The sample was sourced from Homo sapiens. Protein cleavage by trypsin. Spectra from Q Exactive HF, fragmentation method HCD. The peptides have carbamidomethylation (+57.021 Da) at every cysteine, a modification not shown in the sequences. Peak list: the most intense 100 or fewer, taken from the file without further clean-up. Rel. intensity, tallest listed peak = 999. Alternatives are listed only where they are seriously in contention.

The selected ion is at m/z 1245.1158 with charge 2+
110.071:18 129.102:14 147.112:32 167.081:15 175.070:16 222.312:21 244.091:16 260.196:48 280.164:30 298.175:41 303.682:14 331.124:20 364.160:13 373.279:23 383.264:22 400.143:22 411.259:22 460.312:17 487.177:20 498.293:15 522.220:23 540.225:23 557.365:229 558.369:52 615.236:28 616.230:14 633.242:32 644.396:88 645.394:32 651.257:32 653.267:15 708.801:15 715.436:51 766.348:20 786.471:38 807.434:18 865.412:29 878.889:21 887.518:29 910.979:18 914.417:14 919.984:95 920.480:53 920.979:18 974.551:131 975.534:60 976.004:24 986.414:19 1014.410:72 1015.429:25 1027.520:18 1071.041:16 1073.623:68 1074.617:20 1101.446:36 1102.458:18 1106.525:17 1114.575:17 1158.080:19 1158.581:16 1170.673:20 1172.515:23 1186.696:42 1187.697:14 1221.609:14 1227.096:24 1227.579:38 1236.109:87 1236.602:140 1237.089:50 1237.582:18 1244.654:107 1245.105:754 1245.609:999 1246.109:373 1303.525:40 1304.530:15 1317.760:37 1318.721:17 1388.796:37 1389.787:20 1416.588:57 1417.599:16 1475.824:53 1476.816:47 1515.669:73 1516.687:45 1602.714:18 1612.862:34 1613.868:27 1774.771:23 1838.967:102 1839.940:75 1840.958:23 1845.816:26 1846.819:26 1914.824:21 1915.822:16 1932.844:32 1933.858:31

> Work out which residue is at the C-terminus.
K, that is, lysine.

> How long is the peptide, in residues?
25 residues long.

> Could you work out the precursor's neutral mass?
It comes to 2488.217 Da, via (m/z − 1.00728) × 2.

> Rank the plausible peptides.
SSSSSSQPEHSAMLVSTAASPSLIK
Probability: 99%

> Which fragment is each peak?
110.071	Imm-H
129.102	y1-H2O
147.112	y1
175.070	b2
244.091	b3-H2O
260.196	y2
280.164	int(PSL-H2O)
298.175	int(PSL)
331.124	b4-H2O
364.160	int(PEH)
373.279	y3
411.259	int(PSLI)
460.312	y4
557.365	y5
558.369	y5 iso1
633.242	b7-H2O
644.396	y6
645.394	y6 iso1
651.257	b7
653.267	int(PEHSAM)
708.801	b14^2+
715.436	y7
786.471	y8
878.889	b18-H2O^2+
887.518	y9
910.979	y18-H2O^2+
914.417	b19-H2O^2+
919.984	y18^2+
920.480	y18^2+ iso1
920.979	y18^2+ iso2
974.551	y10
986.414	a10
1014.410	b10
1027.520	y20^2+
1071.041	y21^2+
1073.623	y11
1074.617	y11 iso1
1101.446	b11
1102.458	b11 iso1
1106.525	b23-H2O^2+
1114.575	y22^2+
1158.080	y23^2+
1158.581	y23^2+ iso1
1186.696	y12
1187.697	y12 iso1
1236.109	prec-H2O^2+
1236.602	prec-H2O^2+ iso1
1245.105	prec^2+
1245.609	prec^2+ iso1
1246.109	prec^2+ iso2
1303.525	b13
1304.530	b13 iso1
1317.760	y13
1388.796	y14
1389.787	y14 iso1
1416.588	b14
1417.599	b14 iso1
1475.824	y15
1476.816	y15 iso1
1515.669	b15
1602.714	b16
1612.862	y16
1613.868	y16 iso1
1774.771	b18
1838.967	y18
1845.816	b19
1846.819	b19 iso1
1914.824	b20-H2O
1915.822	b20-H2O iso1
1932.844	b20
1933.858	b20 iso1

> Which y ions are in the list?
y1, y2, y3, y4, y5, y6, y7, y8, y9, y10, y11, y12, y13, y14, y15, y16, y18, y20, y21, y22 and y23.

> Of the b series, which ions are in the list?
b2, b7, b10, b11, b13, b14, b15, b16, b18, b19 and b20.